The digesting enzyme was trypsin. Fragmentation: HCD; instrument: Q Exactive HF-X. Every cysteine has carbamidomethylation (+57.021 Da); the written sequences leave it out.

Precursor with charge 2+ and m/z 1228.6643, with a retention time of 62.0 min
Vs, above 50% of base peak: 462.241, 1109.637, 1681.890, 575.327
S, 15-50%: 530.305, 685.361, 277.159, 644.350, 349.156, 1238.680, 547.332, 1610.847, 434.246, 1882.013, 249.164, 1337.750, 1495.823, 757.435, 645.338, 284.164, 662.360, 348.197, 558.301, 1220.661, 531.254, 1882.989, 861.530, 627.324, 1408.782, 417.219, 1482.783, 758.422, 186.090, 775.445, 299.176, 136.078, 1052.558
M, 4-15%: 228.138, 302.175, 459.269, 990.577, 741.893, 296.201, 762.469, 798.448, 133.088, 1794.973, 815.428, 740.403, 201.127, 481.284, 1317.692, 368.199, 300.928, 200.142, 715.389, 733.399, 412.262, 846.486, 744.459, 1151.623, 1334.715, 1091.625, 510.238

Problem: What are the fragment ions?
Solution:
462.241: b4
1109.637: y10
1681.890: y16
575.327: b5
685.361: y6
277.159: b2
644.350: b6-18
349.156: internal YAN
1238.680: y11
547.332: a5
1610.847: y15
434.246: a4
1882.013: y18
249.164: a2
1337.750: y12
1495.823: y14
757.435: b7-18
645.338: b6-17
662.360: b6
348.197: b3
558.301: b5-17
1220.661: y11-18
1408.782: y13
758.422: b7-17
186.090: internal AN
775.445: b7
299.176: internal ANI
136.078: immonium Y
228.138: internal NI
798.448: y7
1794.973: y17
201.127: internal IS
200.142: internal NI-28
846.486: b8
1091.625: y10-18

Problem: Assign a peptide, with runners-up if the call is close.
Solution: IYANISIADSAVEPTLIHSIVTE
ID confidence: 0.99